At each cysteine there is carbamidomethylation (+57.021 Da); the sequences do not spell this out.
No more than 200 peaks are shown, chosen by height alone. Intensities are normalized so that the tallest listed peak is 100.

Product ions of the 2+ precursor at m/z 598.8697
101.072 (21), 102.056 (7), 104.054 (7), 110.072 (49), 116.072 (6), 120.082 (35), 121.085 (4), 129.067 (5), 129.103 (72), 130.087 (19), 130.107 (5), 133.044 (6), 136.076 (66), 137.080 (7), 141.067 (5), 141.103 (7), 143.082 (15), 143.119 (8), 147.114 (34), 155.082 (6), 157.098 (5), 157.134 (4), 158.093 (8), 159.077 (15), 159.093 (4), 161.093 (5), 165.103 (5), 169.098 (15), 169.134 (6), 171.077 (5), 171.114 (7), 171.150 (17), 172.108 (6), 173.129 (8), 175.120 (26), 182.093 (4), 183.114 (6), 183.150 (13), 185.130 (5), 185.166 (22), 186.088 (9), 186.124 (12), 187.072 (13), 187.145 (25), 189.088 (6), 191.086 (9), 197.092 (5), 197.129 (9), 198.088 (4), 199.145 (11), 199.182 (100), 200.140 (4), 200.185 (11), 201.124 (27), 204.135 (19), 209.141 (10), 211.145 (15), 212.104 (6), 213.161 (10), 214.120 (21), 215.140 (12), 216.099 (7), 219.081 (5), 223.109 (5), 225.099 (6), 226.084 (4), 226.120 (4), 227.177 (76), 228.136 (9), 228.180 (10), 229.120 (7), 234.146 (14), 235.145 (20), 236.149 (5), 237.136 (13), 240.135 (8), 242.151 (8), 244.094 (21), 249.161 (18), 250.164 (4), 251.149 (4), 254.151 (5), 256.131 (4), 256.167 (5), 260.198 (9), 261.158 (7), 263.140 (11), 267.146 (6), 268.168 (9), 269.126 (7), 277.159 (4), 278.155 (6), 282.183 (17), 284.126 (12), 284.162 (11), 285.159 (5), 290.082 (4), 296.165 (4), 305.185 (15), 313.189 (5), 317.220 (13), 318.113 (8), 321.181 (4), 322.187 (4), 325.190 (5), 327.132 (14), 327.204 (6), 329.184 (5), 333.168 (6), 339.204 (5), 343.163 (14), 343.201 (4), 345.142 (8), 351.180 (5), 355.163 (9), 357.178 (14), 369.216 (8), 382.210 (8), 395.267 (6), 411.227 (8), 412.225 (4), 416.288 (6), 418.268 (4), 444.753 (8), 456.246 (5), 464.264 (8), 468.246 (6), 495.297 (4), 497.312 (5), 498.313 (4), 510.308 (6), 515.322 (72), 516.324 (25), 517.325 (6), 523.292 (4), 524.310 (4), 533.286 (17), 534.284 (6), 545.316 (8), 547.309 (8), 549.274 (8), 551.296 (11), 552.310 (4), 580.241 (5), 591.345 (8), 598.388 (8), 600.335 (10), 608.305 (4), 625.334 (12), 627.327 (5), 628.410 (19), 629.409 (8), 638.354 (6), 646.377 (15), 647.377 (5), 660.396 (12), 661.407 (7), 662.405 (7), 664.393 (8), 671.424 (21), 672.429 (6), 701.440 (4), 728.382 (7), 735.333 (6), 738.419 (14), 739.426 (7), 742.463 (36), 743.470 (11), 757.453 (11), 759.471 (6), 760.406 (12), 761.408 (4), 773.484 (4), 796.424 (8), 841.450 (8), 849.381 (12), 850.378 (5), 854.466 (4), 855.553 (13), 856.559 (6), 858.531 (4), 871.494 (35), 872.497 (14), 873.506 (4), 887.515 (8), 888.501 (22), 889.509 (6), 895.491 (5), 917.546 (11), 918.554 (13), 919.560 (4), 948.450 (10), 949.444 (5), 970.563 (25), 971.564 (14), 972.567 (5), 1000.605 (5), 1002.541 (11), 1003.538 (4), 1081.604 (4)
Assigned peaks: immonium E (102.056) | y1-H2O (129.103) | y1-NH3 (130.087) | y1-H2O iso1 (130.107) | y1 (147.114) | a2 (199.182) | a2 iso1 (200.185) | b2 (227.177) | b2 iso1 (228.180) | y2 (234.146) | y5-H2O²⁺ (249.161) | PLA internal (282.183) | y3 (305.185) | LVN internal (327.204) | VNE internal (343.163) | NEL internal (357.178) | PLAS internal (369.216) | LPLA internal (395.267) | y4 (418.268) | LVNE internal (456.246) | y5-H2O (497.312) | y5 (515.322) | y5 iso1 (516.324) | y5 iso2 (517.325) | b5-NH3 (552.310) | y6 (628.410) | y6 iso1 (629.409) | y7 (757.453) | y8-NH3 (854.466) | y8 (871.494) | y8 iso1 (872.497) | y8 iso2 (873.506) | y9 (970.563) | y9 iso1 (971.564) | y9 iso2 (972.567)
Top hit: LLVNELPLASK
Confidence: near certain
Other candidates: none found
PTMs: none
Explained intensity: 31%
Bonds covered: 9 of 10
Protein match: Sac7p (SAC7, A0A1D8PQG5)
Further peaks fit a co-eluting peptide: STLVNTLFSSK (2+, m/z 598.83): b2 (189.088) | y3 (321.181) | y4 (468.246) | y7 (796.424) | y8 (895.491)

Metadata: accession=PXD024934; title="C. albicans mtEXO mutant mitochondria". The sample material stems from Candida albicans. Experimental condition: material: isolated mitochondria; extract: FASP trypsin digest. Enzymatic digestion was performed using trypsin. Acquired on LTQ Orbitrap Elite with HCD.